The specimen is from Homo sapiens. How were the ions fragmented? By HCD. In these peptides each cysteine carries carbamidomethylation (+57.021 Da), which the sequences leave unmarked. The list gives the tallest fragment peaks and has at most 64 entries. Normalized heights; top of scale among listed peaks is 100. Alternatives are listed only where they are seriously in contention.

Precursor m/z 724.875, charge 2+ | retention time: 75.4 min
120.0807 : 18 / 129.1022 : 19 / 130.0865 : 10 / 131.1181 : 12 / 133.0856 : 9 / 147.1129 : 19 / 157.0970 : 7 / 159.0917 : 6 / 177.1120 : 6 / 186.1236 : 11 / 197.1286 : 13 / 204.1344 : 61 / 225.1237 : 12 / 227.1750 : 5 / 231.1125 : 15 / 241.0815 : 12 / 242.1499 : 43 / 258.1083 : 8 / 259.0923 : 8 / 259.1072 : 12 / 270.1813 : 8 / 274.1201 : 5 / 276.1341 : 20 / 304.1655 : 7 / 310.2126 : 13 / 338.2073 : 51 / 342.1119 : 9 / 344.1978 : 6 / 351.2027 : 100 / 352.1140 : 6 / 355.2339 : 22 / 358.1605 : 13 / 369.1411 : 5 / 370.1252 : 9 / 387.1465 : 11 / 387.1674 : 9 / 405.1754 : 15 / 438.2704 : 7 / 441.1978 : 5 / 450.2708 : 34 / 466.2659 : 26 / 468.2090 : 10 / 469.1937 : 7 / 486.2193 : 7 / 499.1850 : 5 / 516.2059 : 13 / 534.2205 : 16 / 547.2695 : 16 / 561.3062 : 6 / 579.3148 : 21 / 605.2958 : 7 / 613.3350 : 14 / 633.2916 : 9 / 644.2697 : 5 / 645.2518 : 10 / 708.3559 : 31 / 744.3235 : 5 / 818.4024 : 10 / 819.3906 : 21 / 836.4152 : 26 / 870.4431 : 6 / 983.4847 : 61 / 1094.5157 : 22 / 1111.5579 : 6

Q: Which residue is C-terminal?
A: Lysine (K).

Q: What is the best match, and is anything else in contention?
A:
- [Gln->pyro-Glu]-QLLQFQEEVFGK 99%

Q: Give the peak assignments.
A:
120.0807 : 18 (immonium F) / 129.1022 : 19 (y1-H2O) / 130.0865 : 10 (y1-NH3) / 131.1181 : 12 (n/a) / 133.0856 : 9 (n/a) / 147.1129 : 19 (y1) / 157.0970 : 7 (n/a) / 159.0917 : 6 (n/a) / 177.1120 : 6 (n/a) / 186.1236 : 11 (y2-H2O) / 197.1286 : 13 (a2) / 204.1344 : 61 (y2) / 225.1237 : 12 (b2) / 227.1750 : 5 (internal-LL) / 231.1125 : 15 (n/a) / 241.0815 : 12 (internal-EE-H2O) / 242.1499 : 43 (internal-LQ) / 258.1083 : 8 (internal-QE) / 259.0923 : 8 (internal-EE) / 259.1072 : 12 (n/a) / 270.1813 : 8 (n/a) / 274.1201 : 5 (n/a) / 276.1341 : 20 (internal-QF) / 304.1655 : 7 (internal-VFG) / 310.2126 : 13 (a3) / 338.2073 : 51 (b3) / 342.1119 : 9 (n/a) / 344.1978 : 6 (n/a) / 351.2027 : 100 (y3) / 352.1140 : 6 (n/a) / 355.2339 : 22 (internal-LLQ) / 358.1605 : 13 (internal-EEV) / 369.1411 : 5 (n/a) / 370.1252 : 9 (n/a) / 387.1465 : 11 (n/a) / 387.1674 : 9 (internal-FQE-H2O) / 405.1754 : 15 (internal-FQE) / 438.2704 : 7 (a4) / 441.1978 : 5 (n/a) / 450.2708 : 34 (y4) / 466.2659 : 26 (b4) / 468.2090 : 10 (n/a) / 469.1937 : 7 (n/a) / 486.2193 : 7 (internal-QEEV) / 499.1850 : 5 (n/a) / 516.2059 : 13 (n/a) / 534.2205 : 16 (internal-FQEE) / 547.2695 : 16 (y9-H2O 2+) / 561.3062 : 6 (y5-H2O) / 579.3148 : 21 (y5) / 605.2958 : 7 (n/a) / 613.3350 : 14 (b5) / 633.2916 : 9 (n/a) / 644.2697 : 5 (n/a) / 645.2518 : 10 (n/a) / 708.3559 : 31 (y6) / 744.3235 : 5 (n/a) / 818.4024 : 10 (y7-H2O) / 819.3906 : 21 (y7-NH3) / 836.4152 : 26 (y7) / 870.4431 : 6 (b7) / 983.4847 : 61 (y8) / 1094.5157 : 22 (y9-NH3) / 1111.5579 : 6 (n/a)